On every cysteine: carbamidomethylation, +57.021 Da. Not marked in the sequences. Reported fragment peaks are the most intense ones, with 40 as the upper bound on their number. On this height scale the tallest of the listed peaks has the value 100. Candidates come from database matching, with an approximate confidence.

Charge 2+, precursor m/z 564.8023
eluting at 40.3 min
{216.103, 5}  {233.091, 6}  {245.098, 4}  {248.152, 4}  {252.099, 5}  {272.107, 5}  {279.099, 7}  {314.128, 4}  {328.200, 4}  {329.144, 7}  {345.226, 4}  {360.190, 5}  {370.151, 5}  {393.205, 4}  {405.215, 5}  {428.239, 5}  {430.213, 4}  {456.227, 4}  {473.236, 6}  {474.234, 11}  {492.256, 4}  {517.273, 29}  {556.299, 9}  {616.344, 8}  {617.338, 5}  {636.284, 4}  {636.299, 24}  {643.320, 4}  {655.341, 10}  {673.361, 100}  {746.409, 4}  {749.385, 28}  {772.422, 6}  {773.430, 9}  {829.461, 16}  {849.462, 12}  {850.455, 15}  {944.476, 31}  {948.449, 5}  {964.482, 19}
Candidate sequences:
  ALDGVGVGDAVR (confidence 0.99)
Calculated mass: 1127.5935 Da
Protein: Kynurenine 3-monooxygenase (kmo, A5FMP6)
Organism: Flavobacterium johnsoniae
Interpreted peaks: 328.200: y3-NH3, 329.144: internal-DGVG, 345.226: y3, 517.273: y5, 556.299: p-NH3(2+), 616.344: y6, 655.341: y7-H2O, 673.361: y7, 772.422: y8, 829.461: y9, 944.476: y10

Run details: Taxon: Flavobacterium johnsoniae. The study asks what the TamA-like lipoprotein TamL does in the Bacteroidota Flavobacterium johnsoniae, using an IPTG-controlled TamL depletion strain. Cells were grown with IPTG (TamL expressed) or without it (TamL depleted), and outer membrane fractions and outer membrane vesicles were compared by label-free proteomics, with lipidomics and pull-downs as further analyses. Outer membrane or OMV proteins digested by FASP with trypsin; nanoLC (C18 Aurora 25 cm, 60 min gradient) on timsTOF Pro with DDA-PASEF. Conditions of this sample: medium: CYE medium. Proteins were proteolysed with trypsin. The peptides were measured on timsTOF Pro.